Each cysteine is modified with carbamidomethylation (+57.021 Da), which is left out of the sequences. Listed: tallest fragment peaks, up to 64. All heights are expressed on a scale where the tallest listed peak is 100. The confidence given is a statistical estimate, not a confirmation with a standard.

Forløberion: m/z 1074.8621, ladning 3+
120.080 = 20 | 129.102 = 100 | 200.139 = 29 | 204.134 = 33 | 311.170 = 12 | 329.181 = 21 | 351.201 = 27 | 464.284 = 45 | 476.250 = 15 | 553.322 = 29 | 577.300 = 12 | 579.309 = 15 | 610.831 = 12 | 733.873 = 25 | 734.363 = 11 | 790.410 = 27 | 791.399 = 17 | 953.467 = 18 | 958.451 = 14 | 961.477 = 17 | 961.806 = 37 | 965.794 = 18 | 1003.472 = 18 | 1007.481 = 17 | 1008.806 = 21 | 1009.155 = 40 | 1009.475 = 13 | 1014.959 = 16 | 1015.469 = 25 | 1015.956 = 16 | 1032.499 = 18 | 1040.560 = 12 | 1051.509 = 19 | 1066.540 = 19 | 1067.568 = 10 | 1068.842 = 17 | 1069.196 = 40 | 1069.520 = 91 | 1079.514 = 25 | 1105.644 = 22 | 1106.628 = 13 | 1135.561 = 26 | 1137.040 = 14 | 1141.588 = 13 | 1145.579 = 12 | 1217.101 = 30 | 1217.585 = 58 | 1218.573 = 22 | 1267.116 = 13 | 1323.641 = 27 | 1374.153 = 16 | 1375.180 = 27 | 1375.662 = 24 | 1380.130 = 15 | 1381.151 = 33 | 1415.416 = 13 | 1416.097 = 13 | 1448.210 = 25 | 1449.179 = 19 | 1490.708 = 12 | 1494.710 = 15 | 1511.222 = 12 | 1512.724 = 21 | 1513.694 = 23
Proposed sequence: AKEFTNVYIKNFGEDMDDERLKDLFGK
Confidence: 99%
PTMs: none; Elemental formula: C144H220N36O46S; Theoretical neutral mass: 3221.5703 Da; Error: -1.8 ppm; Bond coverage: 15 of 26; Organism: Homo sapiens
Fragment ions: y1-H2O+ at 129.102 | y4+ at 464.284 | prec-NH3+++ at 1069.196 | y2+ at 204.134 | y20++ at 1217.101 | y9++ at 553.322 | b2+ at 200.139 | y22++ at 1323.641 | y3+ at 351.201 | b7+ at 790.410 | y19++ at 1135.561 | y17++ isotope at 1015.469 | y12++ at 733.873 | y9+ at 1105.644 | b3+ at 329.181 | imm(F) at 120.080 | b9+ at 1066.540 | b8+ at 953.467 | prec-H2O+++ at 1068.842 | y17++ at 1014.959 | y23++ at 1374.153 | b4+ at 476.250 | b23++ at 1380.130 | y5+ at 579.309 | b5+ at 577.300 | b3-H2O+ at 311.170 | y10++ at 610.831

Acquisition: The sample was sourced from Homo sapiens. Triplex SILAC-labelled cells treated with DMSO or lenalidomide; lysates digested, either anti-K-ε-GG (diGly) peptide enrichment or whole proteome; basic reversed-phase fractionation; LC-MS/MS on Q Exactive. Recorded for this sample: extract: whole proteome; method: triplex SILAC (light/medium/heavy), basic reversed-phase fractionation, Q Exactive; silac mix: light lenalidomide 1 uM, medium lenalidomide 10 uM, heavy DMSO; fraction: 15. Digest: trypsin. Ions fragmented via HCD.